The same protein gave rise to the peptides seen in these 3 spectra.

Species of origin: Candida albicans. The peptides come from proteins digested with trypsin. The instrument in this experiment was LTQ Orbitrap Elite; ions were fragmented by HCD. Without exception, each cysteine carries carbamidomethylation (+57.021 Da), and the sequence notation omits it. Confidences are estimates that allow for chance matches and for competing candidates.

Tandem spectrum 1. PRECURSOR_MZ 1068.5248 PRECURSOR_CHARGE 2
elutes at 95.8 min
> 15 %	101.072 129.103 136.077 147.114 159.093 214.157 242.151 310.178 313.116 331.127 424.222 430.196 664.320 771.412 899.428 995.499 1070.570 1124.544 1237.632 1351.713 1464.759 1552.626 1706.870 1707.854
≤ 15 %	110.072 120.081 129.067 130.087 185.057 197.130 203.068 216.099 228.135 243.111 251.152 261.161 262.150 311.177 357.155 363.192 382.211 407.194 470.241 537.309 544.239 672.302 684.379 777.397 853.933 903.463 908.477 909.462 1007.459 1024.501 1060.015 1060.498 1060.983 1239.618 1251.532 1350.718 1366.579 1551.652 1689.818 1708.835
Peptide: DSQVNQNLLESHSFINYK
Confidence: firm
Other possibilities: -
Matched peaks: {"147.114": "y1 +K", "310.178": "y2 +Y", "424.222": "y3 +N", "537.309": "y4 +I", "684.379": "y5 +F", "771.412": "y6 +S", "908.477": "y7 +H", "995.499": "y8 +S", "1124.544": "y9 +E", "1237.632": "y10 +L", "1350.718": "y11 +L", "1464.759": "y12 +N", "1706.870": "y14 +NQ", "853.933": "y14 2+", "903.463": "y15 2+ +V", "203.068": "b2 +DS", "331.127": "b3 +Q", "430.196": "b4 +V", "544.239": "b5 +N", "672.302": "b6 +Q", "899.428": "b8 +NL", "129.103": "y1-H2O", "130.087": "y1-NH3", "407.194": "y3-NH3", "1689.818": "y14-NH3", "185.057": "b2-H2O", "313.116": "b3-H2O", "1060.015": "precursor-NH3 2+", "216.099": "internal SQ", "228.135": "internal QV", "243.111": "internal NQ", "261.161": "internal FI", "357.155": "internal NQN", "470.241": "internal QVNQ", "101.072": "Q immonium", "110.072": "H immonium", "120.081": "F immonium", "136.077": "Y immonium", "1351.713": "y11 isotope"}

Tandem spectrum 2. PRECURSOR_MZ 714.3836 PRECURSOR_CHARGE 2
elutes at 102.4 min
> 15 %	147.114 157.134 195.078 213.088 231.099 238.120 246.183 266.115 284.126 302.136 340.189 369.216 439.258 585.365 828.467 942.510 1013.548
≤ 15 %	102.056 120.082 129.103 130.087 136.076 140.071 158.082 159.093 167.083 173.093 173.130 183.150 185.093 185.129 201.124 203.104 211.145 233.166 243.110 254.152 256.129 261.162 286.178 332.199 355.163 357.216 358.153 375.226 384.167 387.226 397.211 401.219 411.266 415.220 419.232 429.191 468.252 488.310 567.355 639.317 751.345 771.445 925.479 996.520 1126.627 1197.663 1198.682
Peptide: ETAIANGWPLEVK
Confidence: firm
Other possibilities: -
Matched peaks: {"147.114": "y1 +K", "246.183": "y2 +V", "375.226": "y3 +E", "488.310": "y4 +L", "585.365": "y5 +P", "771.445": "y6 +W", "828.467": "y7 +G", "942.510": "y8 +N", "1013.548": "y9 +A", "1126.627": "y10 +I", "1197.663": "y11 +A", "231.099": "b2 +ET", "302.136": "b3 +A", "415.220": "b4 +I", "129.103": "y1-H2O", "130.087": "y1-NH3", "357.216": "y3-H2O", "567.355": "y5-H2O", "925.479": "y8-NH3", "996.520": "y9-NH3", "213.088": "b2-H2O", "284.126": "b3-H2O", "397.211": "b4-H2O", "468.252": "b5-H2O", "639.317": "b7-H2O", "102.056": "a1", "203.104": "a2", "387.226": "a4", "157.134": "internal AI-CO", "173.093": "internal TA", "183.150": "internal PL-CO", "185.129": "internal AI", "211.145": "internal PL", "243.110": "internal ANG", "286.178": "internal TAI", "340.189": "internal PLE", "358.153": "internal NGW", "429.191": "internal ANGW", "439.258": "internal PLEV", "159.093": "W immonium"}

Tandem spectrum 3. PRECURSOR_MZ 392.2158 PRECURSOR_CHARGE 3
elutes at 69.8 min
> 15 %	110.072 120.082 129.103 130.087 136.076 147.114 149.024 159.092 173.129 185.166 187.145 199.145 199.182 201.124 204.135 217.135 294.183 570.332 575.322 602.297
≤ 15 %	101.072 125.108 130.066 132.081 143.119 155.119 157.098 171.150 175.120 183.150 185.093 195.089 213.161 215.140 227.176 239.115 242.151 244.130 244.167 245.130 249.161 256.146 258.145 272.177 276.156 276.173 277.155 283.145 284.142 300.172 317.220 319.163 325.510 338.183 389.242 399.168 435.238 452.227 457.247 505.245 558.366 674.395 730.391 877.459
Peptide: LSPFKPWDGK
Confidence: firm
Other possibilities: -
Matched peaks: {"147.114": "y1 +K", "204.135": "y2 +G", "319.163": "y3 +D", "505.245": "y4 +W", "602.297": "y5 +P", "730.391": "y6 +K", "877.459": "y7 +F", "325.510": "y8 3+ +P", "201.124": "b2 +LS", "129.103": "y1-H2O", "130.087": "y1-NH3", "173.129": "a2", "399.168": "internal PWD", "120.082": "F immonium", "159.092": "W immonium"}

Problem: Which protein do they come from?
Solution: Aconitate hydratase, mitochondrial (ACO1, P82611).

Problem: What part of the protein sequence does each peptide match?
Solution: DSQVNQNLLESHSFINYK (26-43), ETAIANGWPLEVK (364-376), LSPFKPWDGK (566-575).

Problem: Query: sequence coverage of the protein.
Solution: 41 of 777 residues; coverage 5%.